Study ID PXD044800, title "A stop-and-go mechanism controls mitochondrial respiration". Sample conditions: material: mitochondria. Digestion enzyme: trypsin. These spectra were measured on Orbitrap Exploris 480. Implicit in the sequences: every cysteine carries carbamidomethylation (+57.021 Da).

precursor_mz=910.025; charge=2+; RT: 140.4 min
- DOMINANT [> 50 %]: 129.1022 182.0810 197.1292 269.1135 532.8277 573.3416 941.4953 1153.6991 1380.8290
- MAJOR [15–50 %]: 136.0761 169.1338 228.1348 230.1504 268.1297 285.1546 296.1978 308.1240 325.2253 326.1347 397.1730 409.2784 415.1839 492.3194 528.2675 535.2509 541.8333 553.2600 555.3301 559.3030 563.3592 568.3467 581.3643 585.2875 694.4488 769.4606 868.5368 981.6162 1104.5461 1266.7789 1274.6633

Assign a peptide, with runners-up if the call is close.
FTKPVPVVLTALGGLGSY [almost certain]

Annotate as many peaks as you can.
- 182.0810: y1 +Y
- 269.1135: y2 +S
- 326.1347: y3 +G
- 553.2600: y6 +GGL
- 573.3416: b5
- 769.4606: b7 +PV
- 868.5368: b8 +V
- 981.6162: b9 +L
- 541.8333: b10++ +T
- 1153.6991: b11 +A
- 1266.7789: b12 +L
- 1380.8290: b14 +GG
- 308.1240: y3-H2O
- 535.2509: y6-H2O
- 555.3301: b5-H2O
- 532.8277: b10-H2O++
- 568.3467: b11-H2O++
- 169.1338: int PV-CO
- 197.1292: int PV
- 228.1348: int LGG
- 230.1504: int TK
- 285.1546: int GGLG
- 296.1978: int VPV
- 325.2253: int KPV
- 409.2784: int PVVL
- 492.3194: int PVPVV
- 581.3643: int PVVLTA
- 136.0761: immonium Y

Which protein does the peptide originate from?
TMEM14 protein homolog YJR085C (YJR085C, P47131), residues 77 to 94.

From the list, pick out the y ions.
y1, y2, y3 and y6.

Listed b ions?
b5, b7, b8, b9, b10, b11, b12 and b14.

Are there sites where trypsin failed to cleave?
The peptide contains none.